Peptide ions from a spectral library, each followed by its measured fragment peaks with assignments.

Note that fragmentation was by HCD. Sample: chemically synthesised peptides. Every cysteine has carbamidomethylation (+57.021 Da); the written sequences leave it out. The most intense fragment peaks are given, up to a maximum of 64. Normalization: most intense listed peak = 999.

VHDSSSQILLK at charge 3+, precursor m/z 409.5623
486.36; 999 y4,
373.28; 760 y3,
391.88; 663,
741.31; 490 b7,
508.21; 337 b5-18,
260.20; 332 y2,
147.11; 323 y1,
614.42; 316 y5,
526.23; 295 b5,
397.56; 292,
597.40; 291 y5-17,
595.25; 271 b6-18,
298.13; 211 b6-18^2,
362.16; 190 b7-18^2,
613.26; 175 b6,
249.62; 173,
342.72; 159 y6-17^2,
400.23; 157,
439.19; 150 b4,
723.31; 134 b7-18,
630.28; 130,
353.15; 128,
289.12; 125,
284.13; 120,
237.13; 120 b2,
854.40; 119 b8,
298.71; 112,
684.43; 111 y6-17,
612.27; 107,
243.69; 106 y4^2,
701.45; 104 y6,
130.09; 100 y1-17,
577.24; 98,
129.10; 98 y1-18,
227.18; 95 int(IL),
306.64; 95,
371.16; 91 b7^2,
240.61; 84,
129.07; 81,
333.71; 75,
275.12; 74,
315.64; 70,
101.07; 69 Q immonium,
199.18; 69 int(IL-28),
297.63; 68,
490.20; 67,
353.65; 67,
293.13; 67,
352.16; 62 b3,
351.23; 60 y6^2,
198.09; 58 int(SQ-18),
280.12; 57,
307.72; 57 y5^2,
427.70; 51 b8^2,
216.10; 51 int(SQ),
705.29; 49,
254.61; 49 b5-18^2,
405.19; 46,
385.88; 46,
307.14; 43 b6^2,
967.48; 42 b9,
263.62; 42 b5^2,
266.61; 37,
348.16; 37
Probability: 98%

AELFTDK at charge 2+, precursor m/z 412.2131
623.34; 999 y5,
201.09; 780 b2,
173.09; 555 a2,
634.38; 456,
174.05; 363,
510.26; 340 y4,
363.19; 136 y3,
348.68; 117,
752.38; 92 y6,
314.17; 89 b3,
312.17; 78 y5^2,
155.08; 74,
163.09; 71,
136.08; 64,
403.21; 57 precursor-18^2,
262.14; 43 y2,
395.21; 43,
547.35; 41,
357.69; 37,
366.20; 32,
147.11; 31 y1,
689.38; 31,
734.37; 31 y6-18,
343.20; 30,
672.36; 26,
394.70; 26,
605.33; 23 y5-18,
361.24; 23,
120.04; 20,
339.68; 20,
120.08; 19 F immonium,
492.25; 18 y4-18,
248.16; 18,
342.68; 18,
261.16; 16 int(LF),
367.69; 15 y6-18^2,
477.23; 15 int(LFTD),
376.69; 13 y6^2,
358.68; 13,
233.16; 12 int(LF-28),
129.10; 12 y1-18,
286.18; 12 a3,
644.36; 11,
386.20; 10
Probability: 99%